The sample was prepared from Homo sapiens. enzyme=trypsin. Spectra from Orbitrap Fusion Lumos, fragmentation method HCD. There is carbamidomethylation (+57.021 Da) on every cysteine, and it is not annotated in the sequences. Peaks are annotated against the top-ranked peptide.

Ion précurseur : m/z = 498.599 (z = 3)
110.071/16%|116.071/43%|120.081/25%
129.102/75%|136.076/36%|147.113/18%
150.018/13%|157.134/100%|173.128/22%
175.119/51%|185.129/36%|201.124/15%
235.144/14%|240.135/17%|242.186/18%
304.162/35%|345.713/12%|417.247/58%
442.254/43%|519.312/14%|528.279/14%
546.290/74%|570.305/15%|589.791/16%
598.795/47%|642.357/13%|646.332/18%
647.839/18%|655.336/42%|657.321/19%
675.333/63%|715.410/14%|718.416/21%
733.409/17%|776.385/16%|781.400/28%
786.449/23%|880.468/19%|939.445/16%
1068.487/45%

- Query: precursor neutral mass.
  First m/z − 1.00728, then × 3: 1492.775 Da.

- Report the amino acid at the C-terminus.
  It is arginine (R).

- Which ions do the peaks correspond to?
  175.119  y1 +R
304.162  y2 +E
417.247  y3 +I
546.290  y4 +E
675.333  y5 +E
776.385  y6 +T
939.445  y7 +Y
1068.487  y8 +E
598.795  y9++ +K
655.336  y10++ +I
185.129  b2 +AL
718.416  b6
528.279  y4-H2O
657.321  y5-H2O
589.791  y9-H2O++
646.332  y10-H2O++
157.134  a2
242.186  internal-IK
136.076  imm. Y

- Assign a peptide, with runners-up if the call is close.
  ALIKEYTEEIER
ID confidence: 99%

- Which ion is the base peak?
  You are looking at a2 at m/z 157.134, which corresponds to the first 2 residues (AL), charge 1+, minus CO.

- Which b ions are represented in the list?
  b2 and b6.

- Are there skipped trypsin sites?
  No cut occurred after K4, so the count is 1.